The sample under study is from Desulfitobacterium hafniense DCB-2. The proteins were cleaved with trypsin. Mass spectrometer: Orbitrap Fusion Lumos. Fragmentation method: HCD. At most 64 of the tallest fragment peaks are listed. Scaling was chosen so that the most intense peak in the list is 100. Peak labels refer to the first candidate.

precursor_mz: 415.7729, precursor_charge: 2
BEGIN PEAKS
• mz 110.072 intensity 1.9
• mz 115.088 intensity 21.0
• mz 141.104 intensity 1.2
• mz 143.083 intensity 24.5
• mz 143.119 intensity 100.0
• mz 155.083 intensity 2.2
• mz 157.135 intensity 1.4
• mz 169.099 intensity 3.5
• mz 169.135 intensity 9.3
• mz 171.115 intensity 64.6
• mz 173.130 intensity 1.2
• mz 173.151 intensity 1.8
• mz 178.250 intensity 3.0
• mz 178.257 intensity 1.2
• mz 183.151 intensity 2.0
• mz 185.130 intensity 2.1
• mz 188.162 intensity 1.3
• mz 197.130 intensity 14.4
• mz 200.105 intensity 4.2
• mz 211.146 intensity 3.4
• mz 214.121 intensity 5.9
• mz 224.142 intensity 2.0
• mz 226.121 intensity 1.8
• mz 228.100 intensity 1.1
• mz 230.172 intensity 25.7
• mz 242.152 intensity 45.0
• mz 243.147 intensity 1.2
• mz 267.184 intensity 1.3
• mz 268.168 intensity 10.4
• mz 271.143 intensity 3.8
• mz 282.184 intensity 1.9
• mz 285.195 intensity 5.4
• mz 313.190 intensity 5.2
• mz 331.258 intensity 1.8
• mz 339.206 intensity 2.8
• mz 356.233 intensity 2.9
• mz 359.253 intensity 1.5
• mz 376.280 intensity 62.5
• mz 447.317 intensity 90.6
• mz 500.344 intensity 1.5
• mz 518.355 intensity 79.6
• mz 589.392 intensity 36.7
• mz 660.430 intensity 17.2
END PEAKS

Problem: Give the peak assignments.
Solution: 115.088 [int(AA-CO)], 143.083 [int(AA)], 143.119 [a2], 157.135 [int(LA-CO)], 171.115 [b2], 185.130 [int(LA)], 214.121 [int(AAA)], 224.142 [b3-H2O], 230.172 [cleaved tag], 242.152 [b3], 285.195 [a4], 313.190 [b4], 359.253 [y1-NH3], 376.280 [y1], 447.317 [y2], 500.344 [y3-H2O], 518.355 [y3], 589.392 [y4], 660.430 [y5]

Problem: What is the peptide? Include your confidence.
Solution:
1. GLAAAAK[TMT6plex] [high]

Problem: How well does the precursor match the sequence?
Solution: The computed m/z is 415.7685; the error is therefore +10.6 ppm.

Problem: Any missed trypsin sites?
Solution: Count: 0.

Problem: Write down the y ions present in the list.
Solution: y1, y2, y3, y4 and y5.

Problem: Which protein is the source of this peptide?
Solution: Elongation factor Ts (tsf, B8FRG4), residues 45 to 51.